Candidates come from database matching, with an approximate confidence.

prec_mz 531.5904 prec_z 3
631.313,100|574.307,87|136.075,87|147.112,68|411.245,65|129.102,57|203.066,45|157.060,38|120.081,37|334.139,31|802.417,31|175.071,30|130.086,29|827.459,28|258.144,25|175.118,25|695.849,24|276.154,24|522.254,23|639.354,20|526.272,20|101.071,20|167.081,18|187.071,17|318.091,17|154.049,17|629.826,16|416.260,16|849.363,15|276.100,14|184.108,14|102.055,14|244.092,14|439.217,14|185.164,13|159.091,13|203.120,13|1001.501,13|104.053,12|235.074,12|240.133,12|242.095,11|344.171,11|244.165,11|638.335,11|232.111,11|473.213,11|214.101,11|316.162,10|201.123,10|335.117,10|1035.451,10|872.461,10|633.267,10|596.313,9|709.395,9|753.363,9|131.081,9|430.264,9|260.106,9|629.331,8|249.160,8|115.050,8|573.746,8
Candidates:
* SDDQPNRVEIYEK [99%]
Modified residues: none; Elemental formula: C67H105N19O26; Calculated mass: 1591.7478 Da; Precursor error: +1.0 ppm; Matched intensity: 43%; Bond coverage: 7 of 12; Protein: Cytoplasmic FMR1-interacting protein (LOC116287220, A0A6P8HAN4); Location: 95-107
Peak labels:
631.313,100 unassigned|574.307,87 y9++|136.075,87 Y immonium|147.112,68 y1|411.245,65 unassigned|129.102,57 y1-H2O|203.066,45 b2|157.060,38 unassigned|120.081,37 unassigned|334.139,31 unassigned|802.417,31 unassigned|175.071,30 a2|130.086,29 y1-NH3|827.459,28 unassigned|258.144,25 y2-H2O|175.118,25 unassigned|695.849,24 y11++|276.154,24 y2|522.254,23 unassigned|639.354,20 unassigned|526.272,20 unassigned|101.071,20 Q immonium|167.081,18 unassigned|187.071,17 unassigned|318.091,17 b3|154.049,17 unassigned|629.826,16 y10-NH3++|416.260,16 unassigned|849.363,15 unassigned|276.100,14 unassigned|184.108,14 unassigned|102.055,14 E immonium|244.092,14 unassigned|439.217,14 y3|185.164,13 unassigned|159.091,13 unassigned|203.120,13 unassigned|1001.501,13 unassigned|104.053,12 unassigned|235.074,12 unassigned|240.133,12 unassigned|242.095,11 unassigned|344.171,11 unassigned|244.165,11 unassigned|638.335,11 y10++|232.111,11 unassigned|473.213,11 unassigned|214.101,11 unassigned|316.162,10 unassigned|201.123,10 unassigned|335.117,10 unassigned|1035.451,10 unassigned|872.461,10 unassigned|633.267,10 unassigned|596.313,9 int(PNRVE)|709.395,9 int(PNRVEI)|753.363,9 y12++|131.081,9 unassigned|430.264,9 unassigned|260.106,9 unassigned|629.331,8 y10-H2O++|249.160,8 unassigned|115.050,8 unassigned|573.746,8 unassigned

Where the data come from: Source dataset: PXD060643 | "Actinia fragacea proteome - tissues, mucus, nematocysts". Biological source: Actinia fragacea. Proteins were cut into peptides with trypsin. Run on Q Exactive HF.